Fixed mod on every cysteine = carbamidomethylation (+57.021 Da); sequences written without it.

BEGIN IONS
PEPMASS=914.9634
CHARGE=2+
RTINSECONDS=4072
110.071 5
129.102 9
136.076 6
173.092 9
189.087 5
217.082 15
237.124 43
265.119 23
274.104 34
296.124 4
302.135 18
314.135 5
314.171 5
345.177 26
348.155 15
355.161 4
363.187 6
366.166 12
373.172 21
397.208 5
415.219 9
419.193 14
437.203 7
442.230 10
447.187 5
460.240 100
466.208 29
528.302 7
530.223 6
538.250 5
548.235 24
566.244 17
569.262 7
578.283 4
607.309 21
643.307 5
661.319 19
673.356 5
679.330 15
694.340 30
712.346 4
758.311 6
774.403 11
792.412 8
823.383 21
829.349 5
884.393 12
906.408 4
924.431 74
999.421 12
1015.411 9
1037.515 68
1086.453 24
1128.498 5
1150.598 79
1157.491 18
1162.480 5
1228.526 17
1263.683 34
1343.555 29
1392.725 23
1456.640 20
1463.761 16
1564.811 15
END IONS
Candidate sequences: {"TYTAEILITESFPSEK": 0.99}
Mods: none
Elemental formula: C83H129N17O29
Calculated monoisotopic mass: 1827.9142 Da
Precursor error: -1.1 ppm
Bond coverage: 12 of 15
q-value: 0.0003
Order not shown by the fragments: T1-Y2, S14-K16
Peaks accounted for: 129.102 [y1-H2O] | 136.076 [Imm-Y] | 173.092 [TA internal] | 189.087 [ES-CO internal] | 217.082 [ES internal] | 237.124 [a2] | 265.119 [b2] | 296.124 [PSE-H2O internal] | 302.135 [TAE internal] | 314.135 [PSE internal] | 314.171 [AEI internal] | 345.177 [y3-H2O] | 348.155 [b3-H2O] | 363.187 [y3] | 366.166 [b3] | 415.219 [TAEI internal] | 419.193 [b4-H2O] | 437.203 [b4] | 442.230 [y4-H2O] | 460.240 [y4] | 538.250 [a5] | 548.235 [b5-H2O] | 566.244 [b5] | 607.309 [y5] | 661.319 [b6-H2O] | 679.330 [b6] | 694.340 [y6] | 774.403 [b7-H2O] | 792.412 [b7] | 823.383 [y7] | 924.431 [y8] | 1037.515 [y9] | 1150.598 [y10] | 1263.683 [y11] | 1392.725 [y12] | 1463.761 [y13] | 1564.811 [y14]

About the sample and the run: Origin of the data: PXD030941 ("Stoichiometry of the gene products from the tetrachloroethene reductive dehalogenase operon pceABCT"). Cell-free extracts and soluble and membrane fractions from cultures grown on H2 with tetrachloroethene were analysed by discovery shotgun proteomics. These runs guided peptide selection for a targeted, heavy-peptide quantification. The proteins underwent trypsin digestion. The mass spectrometer was Orbitrap Exploris 480.